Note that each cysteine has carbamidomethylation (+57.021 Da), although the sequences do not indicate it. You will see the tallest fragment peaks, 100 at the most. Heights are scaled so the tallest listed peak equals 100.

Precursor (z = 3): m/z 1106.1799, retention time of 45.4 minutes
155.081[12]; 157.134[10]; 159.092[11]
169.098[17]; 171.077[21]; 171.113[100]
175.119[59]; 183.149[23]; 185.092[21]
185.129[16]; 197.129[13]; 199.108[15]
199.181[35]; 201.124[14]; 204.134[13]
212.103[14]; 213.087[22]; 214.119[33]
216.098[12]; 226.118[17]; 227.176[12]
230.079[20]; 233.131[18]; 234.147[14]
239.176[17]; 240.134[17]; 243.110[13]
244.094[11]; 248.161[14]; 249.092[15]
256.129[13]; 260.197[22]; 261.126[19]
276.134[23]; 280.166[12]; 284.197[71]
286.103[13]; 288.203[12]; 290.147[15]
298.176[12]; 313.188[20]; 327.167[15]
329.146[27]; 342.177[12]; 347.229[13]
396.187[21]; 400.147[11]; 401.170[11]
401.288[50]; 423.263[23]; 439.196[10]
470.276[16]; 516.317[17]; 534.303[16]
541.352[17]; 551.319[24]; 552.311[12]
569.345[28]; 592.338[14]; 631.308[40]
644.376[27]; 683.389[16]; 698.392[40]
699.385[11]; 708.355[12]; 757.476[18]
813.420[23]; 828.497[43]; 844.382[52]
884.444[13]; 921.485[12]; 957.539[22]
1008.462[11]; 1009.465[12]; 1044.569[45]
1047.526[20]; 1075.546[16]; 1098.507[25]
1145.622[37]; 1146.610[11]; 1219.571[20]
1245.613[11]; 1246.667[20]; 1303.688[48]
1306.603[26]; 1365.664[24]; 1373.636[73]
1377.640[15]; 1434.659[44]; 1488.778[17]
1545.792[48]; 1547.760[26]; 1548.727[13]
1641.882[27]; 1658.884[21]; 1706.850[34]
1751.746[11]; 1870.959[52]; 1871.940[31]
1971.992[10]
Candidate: AVLASM(ox)DNENM(ox)HTPDIGGQGTTSEAIQDIIR
Match probability: 0.99
Molecular formula: C135H222N40O53S2 | Calculated monoisotopic mass: 3315.5347 Da | Mass error: -5.1 ppm | Cleavages seen: 18 of 30 | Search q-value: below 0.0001 | Taxon: Felis catus
Ion assignments: y1 +R at 175.119 | y2 +I at 288.203 | y3 +I at 401.288 | y4 +D at 516.317 | y5 +Q at 644.376 | y7 +AI at 828.497 | y8 +E at 957.539 | y9 +S at 1044.569 | y10 +T at 1145.622 | y11 +T at 1246.667 | y12 +G at 1303.688 | y14 +GQ at 1488.778 | y15 +G at 1545.792 | y16 +I at 1658.884 | y18 +PD at 1870.959 | y19 +T at 1971.992 | b2 +AV at 171.113 | b3 +L at 284.197 | int GGQ at 243.110 | int AIQ at 313.188

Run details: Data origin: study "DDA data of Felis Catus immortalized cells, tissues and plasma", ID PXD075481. This sample is of Felis catus origin. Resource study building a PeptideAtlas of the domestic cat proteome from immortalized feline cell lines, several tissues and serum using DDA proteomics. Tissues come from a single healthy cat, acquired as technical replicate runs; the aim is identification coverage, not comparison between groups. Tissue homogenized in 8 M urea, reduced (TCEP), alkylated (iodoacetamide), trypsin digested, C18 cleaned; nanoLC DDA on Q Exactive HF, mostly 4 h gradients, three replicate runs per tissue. Experimental condition: material: brain tissue; health: healthy. Digestion enzyme: trypsin. Instrument and fragmentation method: Q Exactive HF, HCD.